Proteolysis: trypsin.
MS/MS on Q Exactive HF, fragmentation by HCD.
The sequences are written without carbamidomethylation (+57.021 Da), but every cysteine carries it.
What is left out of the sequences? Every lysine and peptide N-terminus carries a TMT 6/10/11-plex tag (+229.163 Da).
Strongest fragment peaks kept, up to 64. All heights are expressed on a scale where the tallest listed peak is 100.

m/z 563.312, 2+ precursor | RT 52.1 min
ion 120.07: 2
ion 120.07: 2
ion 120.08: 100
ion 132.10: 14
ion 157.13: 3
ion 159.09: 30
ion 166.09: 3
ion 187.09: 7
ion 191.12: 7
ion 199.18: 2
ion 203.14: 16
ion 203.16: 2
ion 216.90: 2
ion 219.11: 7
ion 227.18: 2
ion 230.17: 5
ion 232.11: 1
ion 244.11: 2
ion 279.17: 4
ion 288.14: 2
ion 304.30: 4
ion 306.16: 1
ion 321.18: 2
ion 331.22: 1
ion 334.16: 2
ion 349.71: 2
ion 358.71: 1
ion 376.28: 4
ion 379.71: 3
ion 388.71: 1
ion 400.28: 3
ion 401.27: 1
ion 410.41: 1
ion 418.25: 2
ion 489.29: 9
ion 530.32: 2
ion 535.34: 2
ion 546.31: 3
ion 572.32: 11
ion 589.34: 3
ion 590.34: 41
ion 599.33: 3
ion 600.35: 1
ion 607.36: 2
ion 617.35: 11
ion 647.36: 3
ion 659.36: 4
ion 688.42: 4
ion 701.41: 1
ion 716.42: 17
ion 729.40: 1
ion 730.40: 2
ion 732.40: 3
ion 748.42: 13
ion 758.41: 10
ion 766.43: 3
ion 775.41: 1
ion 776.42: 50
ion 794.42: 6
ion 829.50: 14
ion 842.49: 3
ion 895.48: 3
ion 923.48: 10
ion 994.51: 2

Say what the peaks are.
mz,ion
132.10,y_1 +L
203.14,y_2 +A
331.22,b_1 +T
418.25,b_2 +S
489.29,b_3 +A
590.34,b_4 +T
776.42,b_5 +W
923.48,b_6 +F
994.51,b_7 +A
572.32,b_4-H2O
758.41,b_5-H2O
748.42,a_5
895.48,a_6
191.12,int(FA-CO)
219.11,int(FA)
288.14,int(TW)
306.16,int(WF-CO)
334.16,int(WF)
120.08,immonium F
159.09,immonium W
230.17,intact tag

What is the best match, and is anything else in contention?
1. TSATWFAL [99%]